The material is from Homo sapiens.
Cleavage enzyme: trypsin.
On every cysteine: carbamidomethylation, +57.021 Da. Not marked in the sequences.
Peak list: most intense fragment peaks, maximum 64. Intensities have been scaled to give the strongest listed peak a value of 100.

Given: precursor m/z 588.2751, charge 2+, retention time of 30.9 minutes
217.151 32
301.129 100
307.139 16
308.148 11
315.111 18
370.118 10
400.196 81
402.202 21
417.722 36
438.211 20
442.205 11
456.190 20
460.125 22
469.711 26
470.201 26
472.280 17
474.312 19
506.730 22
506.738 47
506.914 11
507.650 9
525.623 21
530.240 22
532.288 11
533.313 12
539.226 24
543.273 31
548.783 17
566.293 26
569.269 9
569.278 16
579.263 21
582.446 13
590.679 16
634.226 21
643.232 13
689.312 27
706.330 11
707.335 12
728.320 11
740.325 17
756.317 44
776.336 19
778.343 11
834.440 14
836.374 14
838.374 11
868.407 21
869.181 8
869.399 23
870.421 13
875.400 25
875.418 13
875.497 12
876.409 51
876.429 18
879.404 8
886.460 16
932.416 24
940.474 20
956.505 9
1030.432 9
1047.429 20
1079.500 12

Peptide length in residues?
Its length is 8 residues.

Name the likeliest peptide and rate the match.
YHVY[+79.9663]LICK (90%)

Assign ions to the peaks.
307.139 y2, 533.313 y4, 776.336 y5, 875.418 y6, 438.211 y6^2, 506.738 y7^2, 301.129 b2, 400.196 b3, 643.232 b4, 756.317 b5, 869.399 b6, 728.320 a5, 579.263 parent-H2O^2, 456.190 internal-VY[+79.9663]L, 569.278 internal-VY[+79.9663]LI

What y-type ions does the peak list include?
y2, y4, y5, y6 and y7.

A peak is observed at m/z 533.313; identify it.
Identity of m/z 533.313: y4 - the last 4 residues (LICK), charge 1+.

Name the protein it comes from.
Glutamine and serine-rich protein 1 (QSER1, Q2KHR3), residues 1680 to 1687.